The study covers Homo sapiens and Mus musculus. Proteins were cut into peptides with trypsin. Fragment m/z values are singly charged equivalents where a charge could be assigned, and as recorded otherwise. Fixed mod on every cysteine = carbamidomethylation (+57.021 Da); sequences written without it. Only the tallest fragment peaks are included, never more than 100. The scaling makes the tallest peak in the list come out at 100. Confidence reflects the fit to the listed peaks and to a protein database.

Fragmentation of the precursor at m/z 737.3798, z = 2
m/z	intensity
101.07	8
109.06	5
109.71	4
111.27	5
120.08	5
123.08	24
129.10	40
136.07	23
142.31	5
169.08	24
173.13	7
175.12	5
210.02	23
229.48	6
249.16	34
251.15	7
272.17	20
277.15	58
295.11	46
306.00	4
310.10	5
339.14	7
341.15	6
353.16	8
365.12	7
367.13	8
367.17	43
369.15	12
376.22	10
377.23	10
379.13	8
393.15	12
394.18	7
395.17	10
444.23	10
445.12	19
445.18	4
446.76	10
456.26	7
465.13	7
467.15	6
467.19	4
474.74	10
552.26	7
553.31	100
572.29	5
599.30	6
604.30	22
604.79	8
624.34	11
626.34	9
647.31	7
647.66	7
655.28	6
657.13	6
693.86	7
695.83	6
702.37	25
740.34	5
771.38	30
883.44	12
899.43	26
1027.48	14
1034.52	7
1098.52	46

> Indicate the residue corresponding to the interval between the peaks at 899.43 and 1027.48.
Taking the difference yields 128.05, in agreement with glutamine (Q), residue mass 128.06.

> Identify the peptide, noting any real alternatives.
LYVAQQM(ox)APPSPR
Confidence: 99%
Could also be: none in contention

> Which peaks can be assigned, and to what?
175.12 y1, 272.17 y2, 456.26 y4, 553.31 y5, 624.34 y6, 771.38 y7, 899.43 y8, 1027.48 y9, 1098.52 y10, 599.30 y11^2, 277.15 b2, 376.22 b3, 249.16 a2, 101.07 imm. Q, 136.07 imm. Y

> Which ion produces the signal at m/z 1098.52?
Identity of m/z 1098.52: y10 - the last 10 residues (AQQMAPPSPR), charge 1+.

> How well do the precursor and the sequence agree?
Calc. m/z 737.3796, error +0.3 ppm.